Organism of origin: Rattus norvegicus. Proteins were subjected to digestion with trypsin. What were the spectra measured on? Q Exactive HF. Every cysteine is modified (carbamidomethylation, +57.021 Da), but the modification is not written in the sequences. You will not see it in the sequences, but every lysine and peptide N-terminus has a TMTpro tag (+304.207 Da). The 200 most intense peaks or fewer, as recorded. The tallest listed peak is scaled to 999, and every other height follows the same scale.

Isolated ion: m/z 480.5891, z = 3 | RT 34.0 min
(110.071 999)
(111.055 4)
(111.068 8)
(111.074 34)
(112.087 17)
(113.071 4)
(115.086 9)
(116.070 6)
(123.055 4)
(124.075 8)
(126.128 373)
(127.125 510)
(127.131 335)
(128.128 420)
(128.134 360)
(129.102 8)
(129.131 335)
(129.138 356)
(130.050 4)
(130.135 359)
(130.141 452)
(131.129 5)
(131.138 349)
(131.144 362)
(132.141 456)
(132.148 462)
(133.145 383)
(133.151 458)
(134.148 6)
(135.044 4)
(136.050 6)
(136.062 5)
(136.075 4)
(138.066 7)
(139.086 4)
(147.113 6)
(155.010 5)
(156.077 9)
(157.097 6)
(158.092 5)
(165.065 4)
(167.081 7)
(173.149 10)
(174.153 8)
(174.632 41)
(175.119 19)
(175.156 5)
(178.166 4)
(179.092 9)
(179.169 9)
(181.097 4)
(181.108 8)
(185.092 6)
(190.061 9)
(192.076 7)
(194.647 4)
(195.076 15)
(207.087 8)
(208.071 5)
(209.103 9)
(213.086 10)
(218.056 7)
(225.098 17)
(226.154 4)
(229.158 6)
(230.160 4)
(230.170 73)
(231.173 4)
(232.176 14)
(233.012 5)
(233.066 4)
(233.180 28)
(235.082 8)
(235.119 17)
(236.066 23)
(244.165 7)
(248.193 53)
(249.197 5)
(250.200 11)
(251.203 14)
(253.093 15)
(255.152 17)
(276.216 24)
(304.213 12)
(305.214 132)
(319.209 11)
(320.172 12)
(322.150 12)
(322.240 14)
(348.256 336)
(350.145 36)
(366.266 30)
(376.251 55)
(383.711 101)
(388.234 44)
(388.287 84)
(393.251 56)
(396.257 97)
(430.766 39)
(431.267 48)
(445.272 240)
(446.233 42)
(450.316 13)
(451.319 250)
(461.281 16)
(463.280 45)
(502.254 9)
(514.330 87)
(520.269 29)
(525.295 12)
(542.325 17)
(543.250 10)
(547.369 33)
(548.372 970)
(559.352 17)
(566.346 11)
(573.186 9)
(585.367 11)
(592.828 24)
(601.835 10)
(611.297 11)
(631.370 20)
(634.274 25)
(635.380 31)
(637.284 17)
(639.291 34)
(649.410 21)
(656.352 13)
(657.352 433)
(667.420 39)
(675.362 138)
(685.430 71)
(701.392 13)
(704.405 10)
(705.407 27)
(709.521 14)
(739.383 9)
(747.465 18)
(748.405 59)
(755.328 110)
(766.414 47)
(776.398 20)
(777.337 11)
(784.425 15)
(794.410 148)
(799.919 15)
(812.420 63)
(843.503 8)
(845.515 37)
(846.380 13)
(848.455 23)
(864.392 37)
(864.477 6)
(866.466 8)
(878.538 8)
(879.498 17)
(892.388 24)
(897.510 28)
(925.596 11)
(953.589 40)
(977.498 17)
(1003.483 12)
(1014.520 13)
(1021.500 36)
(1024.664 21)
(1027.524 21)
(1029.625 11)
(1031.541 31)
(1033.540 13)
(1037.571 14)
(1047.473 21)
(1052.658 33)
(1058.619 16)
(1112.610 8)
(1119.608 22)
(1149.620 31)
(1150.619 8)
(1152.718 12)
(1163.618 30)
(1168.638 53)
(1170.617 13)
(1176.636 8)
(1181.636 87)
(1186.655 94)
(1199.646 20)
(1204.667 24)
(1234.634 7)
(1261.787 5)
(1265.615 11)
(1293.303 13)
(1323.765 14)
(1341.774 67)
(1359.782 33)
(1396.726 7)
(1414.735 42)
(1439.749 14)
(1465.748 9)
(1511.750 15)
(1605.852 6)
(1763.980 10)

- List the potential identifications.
  AS(ph)PDHPK [99%]

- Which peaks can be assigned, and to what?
  * 451.319 = y1
* 548.372 = y2
* 685.430 = y3
* 897.510 = y5
* 376.251 = b1
* 543.250 = b2
* 755.328 = b4
* 892.388 = b5
* 667.420 = y3-H2O
* 879.498 = y5-H2O
* 1047.473 = y6-NH3
* 445.272 = b2-H3PO4
* 542.325 = b3-H3PO4
* 657.352 = b4-H3PO4
* 794.410 = b5-H3PO4
* 446.233 = b6-H3PO4++
* 348.256 = a1
* 864.392 = a5
* 1439.749 = precursor
* 185.092 = int(PD-CO)
* 213.086 = int(PD)
* 225.098 = int(DH-CO)
* 235.119 = int(HP)
* 253.093 = int(DH)
* 350.145 = int(PDH)
* 110.071 = Imm-H
* 305.214 = tag ion
* 126.128 = tag reporter
* 127.125 = tag reporter
* 127.131 = tag reporter
* 128.128 = tag reporter
* 128.134 = tag reporter
* 129.131 = tag reporter
* 129.138 = tag reporter
* 130.135 = tag reporter
* 130.141 = tag reporter
* 131.138 = tag reporter
* 131.144 = tag reporter
* 132.141 = tag reporter
* 132.148 = tag reporter
* 133.145 = tag reporter
* 133.151 = tag reporter
* 134.148 = tag reporter
* 111.074 = Imm-H isotope

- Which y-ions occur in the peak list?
  y1, y2, y3 and y5.